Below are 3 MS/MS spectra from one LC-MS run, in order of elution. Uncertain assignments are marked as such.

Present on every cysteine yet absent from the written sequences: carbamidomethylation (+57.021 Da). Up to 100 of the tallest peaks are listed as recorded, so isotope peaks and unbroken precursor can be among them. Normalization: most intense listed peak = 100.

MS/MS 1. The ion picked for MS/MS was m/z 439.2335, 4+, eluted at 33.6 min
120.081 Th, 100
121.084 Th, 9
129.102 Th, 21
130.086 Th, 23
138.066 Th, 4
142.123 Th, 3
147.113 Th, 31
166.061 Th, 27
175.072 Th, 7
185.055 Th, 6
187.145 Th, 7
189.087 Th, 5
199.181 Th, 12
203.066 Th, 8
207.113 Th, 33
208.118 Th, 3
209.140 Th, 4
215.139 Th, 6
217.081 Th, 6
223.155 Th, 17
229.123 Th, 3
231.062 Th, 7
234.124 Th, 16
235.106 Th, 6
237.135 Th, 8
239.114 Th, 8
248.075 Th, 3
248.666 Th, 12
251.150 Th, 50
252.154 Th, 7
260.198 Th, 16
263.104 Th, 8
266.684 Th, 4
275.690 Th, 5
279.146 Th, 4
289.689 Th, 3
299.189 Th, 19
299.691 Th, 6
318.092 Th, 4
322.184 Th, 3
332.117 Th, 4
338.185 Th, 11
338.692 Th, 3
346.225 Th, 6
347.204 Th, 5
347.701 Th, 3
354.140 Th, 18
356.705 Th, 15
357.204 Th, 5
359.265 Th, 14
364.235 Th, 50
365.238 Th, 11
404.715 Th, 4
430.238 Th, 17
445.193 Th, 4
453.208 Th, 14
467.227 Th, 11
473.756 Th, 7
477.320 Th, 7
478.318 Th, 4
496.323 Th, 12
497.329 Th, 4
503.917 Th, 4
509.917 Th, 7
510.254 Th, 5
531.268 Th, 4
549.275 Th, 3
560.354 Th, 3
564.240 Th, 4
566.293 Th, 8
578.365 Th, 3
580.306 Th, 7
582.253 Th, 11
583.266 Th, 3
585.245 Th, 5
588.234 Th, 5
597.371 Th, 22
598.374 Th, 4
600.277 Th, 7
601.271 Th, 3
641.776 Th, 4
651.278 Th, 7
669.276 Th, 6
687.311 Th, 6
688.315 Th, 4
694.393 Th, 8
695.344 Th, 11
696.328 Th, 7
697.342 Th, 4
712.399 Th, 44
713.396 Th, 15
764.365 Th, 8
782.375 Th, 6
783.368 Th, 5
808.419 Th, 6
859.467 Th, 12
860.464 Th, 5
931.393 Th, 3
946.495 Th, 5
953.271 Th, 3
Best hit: IIHLTDDSFDTHVLK (moderate, 75%)
Observed mass: 1752.905 Da
Interpreted peaks: y1 (147.113), y2 (260.198), y3 (359.265), y4 (496.323), y4++ (248.666), y5 (597.371), y5++ (299.189), y6 (712.399), y6++ (356.705), y7 (859.467), y7++ (430.238), y8 (946.495), y8++ (473.756), y9++ (531.268), y13++ (764.365), y13+++ (509.917), b3 (364.235), b4 (477.320), b5 (578.365), b5++ (289.689), b6++ (347.204), b7 (808.419), b7++ (404.715), y1-H2O (129.102), y1-NH3 (130.086), y6-H2O (694.393), y6-H2O++ (347.701), b3-H2O (346.225), b5-H2O (560.354), a2 (199.181), internal DS-CO (175.072), internal DS-H2O (185.055), internal LT-CO (187.145), internal TD-CO (189.087), internal DS (203.066), internal SF-CO (207.113), internal HV-CO (209.140), internal LT (215.139), internal TD (217.081), internal IH-CO (223.155), internal DD (231.062), internal SF (235.106), internal HV (237.135), internal TH (239.114), internal IH (251.150), internal FD (263.104), internal DDS (318.092), internal THV (338.185), internal DTH (354.140), internal LTDD (445.193), internal DTHV (453.208), internal HLTD (467.227), imm. F (120.081), imm. F iso1 (121.084), internal SF-CO iso1 (208.118), internal IH iso1 (252.154), y5++ iso1 (299.691), y6++ iso1 (357.204), b3 iso1 (365.238), y4 iso1 (497.329), y13+++ iso1 (510.254), y5 iso1 (598.374), y6 iso1 (713.396), y7 iso1 (860.464)

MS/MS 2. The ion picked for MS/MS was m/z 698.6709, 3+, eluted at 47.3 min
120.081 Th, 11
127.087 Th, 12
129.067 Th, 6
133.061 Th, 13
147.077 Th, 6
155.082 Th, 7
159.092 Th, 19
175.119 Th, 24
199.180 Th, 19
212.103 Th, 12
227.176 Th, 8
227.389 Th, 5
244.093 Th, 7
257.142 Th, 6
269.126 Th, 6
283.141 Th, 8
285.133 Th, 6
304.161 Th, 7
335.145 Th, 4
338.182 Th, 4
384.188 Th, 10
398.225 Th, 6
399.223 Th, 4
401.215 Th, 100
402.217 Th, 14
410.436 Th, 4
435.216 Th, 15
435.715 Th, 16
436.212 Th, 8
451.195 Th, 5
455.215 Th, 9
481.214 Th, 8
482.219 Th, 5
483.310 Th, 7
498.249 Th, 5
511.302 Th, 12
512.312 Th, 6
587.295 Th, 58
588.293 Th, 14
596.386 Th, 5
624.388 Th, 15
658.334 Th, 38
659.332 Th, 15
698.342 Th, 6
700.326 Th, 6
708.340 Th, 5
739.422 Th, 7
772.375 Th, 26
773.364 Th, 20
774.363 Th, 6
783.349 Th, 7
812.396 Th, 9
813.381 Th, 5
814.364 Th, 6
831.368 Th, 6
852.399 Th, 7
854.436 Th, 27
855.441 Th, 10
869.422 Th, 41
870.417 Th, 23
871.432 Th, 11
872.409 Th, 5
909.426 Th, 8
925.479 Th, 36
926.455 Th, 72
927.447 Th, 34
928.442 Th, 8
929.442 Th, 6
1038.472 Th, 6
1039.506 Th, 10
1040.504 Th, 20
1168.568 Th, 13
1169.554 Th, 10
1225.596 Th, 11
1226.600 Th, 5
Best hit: LLFHLDDAN(+0.98)QGPNAWPER (very strong, 98%)
Modifications: deamidation on N9; Molecular formula: C94H136N26O29; Explained intensity: 72%; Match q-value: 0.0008; Protein: Phosphoenolpyruvate-dependent phosphotransferase system (ptsP, P37177); Observed mass: 2092.991 Da
Interpreted peaks: y1 (175.119), y2 (304.161), y3 (401.215), y4 (587.295), y5 (658.334), y6 (772.375), y7 (869.422), y7++ (435.216), y8 (926.455), y10 (1169.554), b2 (227.176), b4 (511.302), b5 (624.388), b6 (739.422), b7 (854.436), b8 (925.479), b9 (1040.504), b10 (1168.568), b11 (1225.596), y3-NH3 (384.188), y7-NH3 (852.399), y8-NH3 (909.426), y8-NH3++ (455.215), y14-H2O++ (783.349), a2 (199.180), a4 (483.310), internal GP-CO (127.087), internal GP (155.082), internal PN (212.103), internal N(+0.98)Q (244.093), internal FH-CO (257.142), internal GPN (269.126), internal QGP (283.141), internal FH (285.133), imm. F (120.081), imm. W (159.092), y3 iso1 (402.217), y5 iso1 (659.332), b7 iso1 (855.441), b11 iso1 (1226.600)

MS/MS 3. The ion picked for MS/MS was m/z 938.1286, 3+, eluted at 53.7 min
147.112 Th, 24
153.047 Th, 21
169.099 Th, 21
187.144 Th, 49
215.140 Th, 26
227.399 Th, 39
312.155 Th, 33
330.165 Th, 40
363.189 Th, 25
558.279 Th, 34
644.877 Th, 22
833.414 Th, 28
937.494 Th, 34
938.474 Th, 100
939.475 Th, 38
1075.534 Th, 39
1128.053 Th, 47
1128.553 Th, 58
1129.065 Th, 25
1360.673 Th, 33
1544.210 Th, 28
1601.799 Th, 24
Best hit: LTDLDPDNAQQQLADVLEGHYISEK (strong, 90%)
Modifications: none; Molecular formula: C121H190N32O45; Explained intensity: 58%; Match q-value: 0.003; Protein: NAD kinase (nadK, P58057); Observed mass: 2811.364 Da; Specificity: one end was not made by the enzyme
Interpreted peaks: y1 (147.112), y3 (363.189), y7 (833.414), y9 (1075.534), y12 (1360.673), y14 (1601.799), y20++ (1128.053), b2 (215.140), b3 (330.165), b5 (558.279), b3-H2O (312.155), a2 (187.144), y20++ iso1 (1128.553)

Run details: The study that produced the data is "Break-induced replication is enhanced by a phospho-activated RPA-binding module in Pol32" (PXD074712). Organisms in this study: Escherichia coli and Saccharomyces cerevisiae. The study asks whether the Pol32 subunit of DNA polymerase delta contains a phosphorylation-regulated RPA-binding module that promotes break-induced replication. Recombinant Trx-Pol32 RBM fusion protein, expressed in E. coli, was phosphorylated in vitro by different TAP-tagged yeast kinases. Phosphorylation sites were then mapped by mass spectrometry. The sample: material: recombinant Trx-Pol32 RBM (aa 248-264) fusion protein expressed in E. coli; treatment: in vitro kinase reaction with TAP-tagged Cka2. Proteolysis was carried out with trypsin. The measurements used Orbitrap Exploris 480 as the mass spectrometer and HCD for fragmentation.